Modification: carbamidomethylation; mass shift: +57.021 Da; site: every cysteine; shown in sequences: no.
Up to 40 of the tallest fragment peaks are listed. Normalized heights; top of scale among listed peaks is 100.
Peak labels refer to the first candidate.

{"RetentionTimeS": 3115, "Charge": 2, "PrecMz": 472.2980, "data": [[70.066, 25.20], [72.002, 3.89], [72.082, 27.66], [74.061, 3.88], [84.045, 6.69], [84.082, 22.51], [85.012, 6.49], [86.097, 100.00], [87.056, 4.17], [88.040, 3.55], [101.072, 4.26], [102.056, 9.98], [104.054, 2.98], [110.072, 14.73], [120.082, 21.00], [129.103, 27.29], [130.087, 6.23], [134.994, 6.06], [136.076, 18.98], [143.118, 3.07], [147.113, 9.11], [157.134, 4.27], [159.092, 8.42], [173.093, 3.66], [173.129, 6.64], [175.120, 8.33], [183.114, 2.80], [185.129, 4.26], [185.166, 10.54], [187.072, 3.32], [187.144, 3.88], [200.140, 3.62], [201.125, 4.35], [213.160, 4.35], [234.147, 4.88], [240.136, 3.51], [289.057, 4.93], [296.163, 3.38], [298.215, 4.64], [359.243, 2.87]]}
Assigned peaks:
147.113: y1 +K
234.147: y2 +S
129.103: y1-H2O
130.087: y1-NH3
296.163: b3-H2O
102.056: a1
173.093: a2
298.215: int. IAL
72.082: imm. V
84.045: imm. E-H2O
84.082: imm. K-NH3
86.097: imm. L/I
Proposed sequence: EAIALLVSK
Estimated confidence: probable
Monoisotopic mass: 942.5750 Da | Precursor error: +6.8 ppm | Measured neutral mass: 942.581 Da | Residues the ladder does not order: E1-V7

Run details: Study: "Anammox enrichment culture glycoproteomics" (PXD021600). Organisms in this study: Candidatus Kuenenia stuttgartensis and Candidatus Brocadia sapporoensis. The sample: material: enrichment culture biomass. Proteins were cut into peptides with trypsin. Spectra were recorded on Q Exactive using HCD fragmentation.